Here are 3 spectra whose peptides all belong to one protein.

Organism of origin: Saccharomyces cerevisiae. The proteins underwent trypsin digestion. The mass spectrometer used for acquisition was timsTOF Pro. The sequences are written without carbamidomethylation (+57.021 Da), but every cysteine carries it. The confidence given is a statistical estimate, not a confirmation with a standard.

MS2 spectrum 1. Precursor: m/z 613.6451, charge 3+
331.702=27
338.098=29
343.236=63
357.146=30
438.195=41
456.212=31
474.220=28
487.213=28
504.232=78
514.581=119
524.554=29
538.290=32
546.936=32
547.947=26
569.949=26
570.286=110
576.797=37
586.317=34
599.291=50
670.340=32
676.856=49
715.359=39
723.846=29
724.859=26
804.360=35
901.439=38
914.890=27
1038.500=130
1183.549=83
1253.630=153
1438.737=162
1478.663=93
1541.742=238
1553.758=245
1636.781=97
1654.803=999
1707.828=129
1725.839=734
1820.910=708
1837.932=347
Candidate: IATDSVTIHWENEPVK (99%)
Matched peaks:
- y3, 343.24
- y5, 586.32
- b7-H2O, 670.34
- y6, 715.36
- y7, 901.44
- y8, 1038.50
- b11, 1253.63
- y12, 1438.74
- y13, 1553.76
- y14-H2O, 1636.78
- y14, 1654.80
- y15-H2O, 1707.83
- y15, 1725.84

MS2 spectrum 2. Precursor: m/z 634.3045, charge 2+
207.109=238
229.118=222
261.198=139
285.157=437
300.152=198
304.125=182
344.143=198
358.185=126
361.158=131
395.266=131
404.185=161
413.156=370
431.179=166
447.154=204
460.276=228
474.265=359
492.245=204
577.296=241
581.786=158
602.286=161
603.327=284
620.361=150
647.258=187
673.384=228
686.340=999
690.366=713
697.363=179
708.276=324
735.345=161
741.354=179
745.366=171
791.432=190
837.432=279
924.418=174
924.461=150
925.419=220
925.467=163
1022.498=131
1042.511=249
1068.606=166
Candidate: DLDSFSIDDLK (99%)
Matched peaks:
- b2, 229.12
- b3, 344.14
- b4, 431.18
- y5, 603.33
- b6-H2O, 647.26
- y6, 690.37
- y7, 837.43
- y8, 924.46
- y8 iso1, 925.47

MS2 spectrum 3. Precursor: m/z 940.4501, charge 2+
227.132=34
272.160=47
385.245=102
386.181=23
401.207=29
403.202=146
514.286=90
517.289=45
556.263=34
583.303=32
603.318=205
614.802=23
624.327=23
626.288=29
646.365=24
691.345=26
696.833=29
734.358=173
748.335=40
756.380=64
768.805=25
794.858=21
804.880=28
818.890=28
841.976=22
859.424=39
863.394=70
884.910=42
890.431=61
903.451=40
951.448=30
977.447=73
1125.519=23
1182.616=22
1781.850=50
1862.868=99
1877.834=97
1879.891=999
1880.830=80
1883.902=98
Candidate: ISALENQFNEMSLNNR (99%)
Matched peaks:
- b3, 272.16
- b4, 385.25
- y3-NH3, 386.18
- y3, 403.20
- b5, 514.29
- y5, 603.32
- y6, 734.36
- y12++, 748.34
- b7, 756.38
- y13++, 804.88
- y7, 863.39
- b8, 903.45
- y8, 977.45
- precursor, 1879.89

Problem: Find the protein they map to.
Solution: Uncharacterized protein YEL043W (YEL043W, P32618).

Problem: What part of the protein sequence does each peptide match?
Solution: IATDSVTIHWENEPVK (49-64), DLDSFSIDDLK (212-222), ISALENQFNEMSLNNR (460-475).

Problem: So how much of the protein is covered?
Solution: 4% (43 of 956 residues).